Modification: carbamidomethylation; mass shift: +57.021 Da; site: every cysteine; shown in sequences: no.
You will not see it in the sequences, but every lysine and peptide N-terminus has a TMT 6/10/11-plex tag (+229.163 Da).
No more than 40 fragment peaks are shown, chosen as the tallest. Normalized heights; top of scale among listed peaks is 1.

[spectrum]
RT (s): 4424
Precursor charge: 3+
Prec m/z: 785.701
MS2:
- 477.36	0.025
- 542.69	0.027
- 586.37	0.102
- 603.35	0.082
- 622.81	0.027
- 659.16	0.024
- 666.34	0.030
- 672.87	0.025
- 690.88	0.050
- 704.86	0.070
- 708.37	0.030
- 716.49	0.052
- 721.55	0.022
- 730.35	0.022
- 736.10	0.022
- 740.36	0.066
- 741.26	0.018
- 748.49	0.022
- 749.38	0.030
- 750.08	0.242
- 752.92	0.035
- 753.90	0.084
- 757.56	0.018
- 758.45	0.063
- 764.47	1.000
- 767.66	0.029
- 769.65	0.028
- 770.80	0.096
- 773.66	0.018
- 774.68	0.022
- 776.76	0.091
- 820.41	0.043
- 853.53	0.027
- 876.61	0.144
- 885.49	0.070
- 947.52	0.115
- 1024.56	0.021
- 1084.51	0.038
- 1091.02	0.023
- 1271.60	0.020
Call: ALGDYM(+15.99)GASCHACIGGTNVR
How sure: 0.99
Molecular formula: C93[13C]4H156N29[15N]O32S3; Calculated monoisotopic mass: 2354.0769 Da; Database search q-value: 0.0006; Protein: Eukaryotic initiation factor 4A-I (EIF4A1, P60842); Position in protein: 122-141; Taxon: Homo sapiens
Fragment ions: y6 = 603.35; y7 = 716.49; y9 = 947.52; y10 = 1084.51; y11++ = 622.81; y12++ = 666.34; y14++ = 730.35; y16++ = 885.49; b4 = 586.37; b5 = 749.38; b8 = 1024.56; b10 = 1271.60; b11++ = 704.86; b12++ = 740.36; b13++ = 820.41; b19++ = 1091.02; y8 or y16-H2O++ = 876.61

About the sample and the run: The sample under study is from Homo sapiens. The sample: run type: fraction series; strain: Jurkat; material: cells; health: T-cell acute lymphoblastic leukemia cell line; time: 4 hours; tmt channels: vehicle (DMSO) x3, ALV1 1 µM, ALV2 1 µM; fraction: 7. Digested with trypsin. The instrument was Orbitrap Fusion Lumos, and the fragmentation method was CID. The fragment scans are low resolution (about ±0.5 m/z).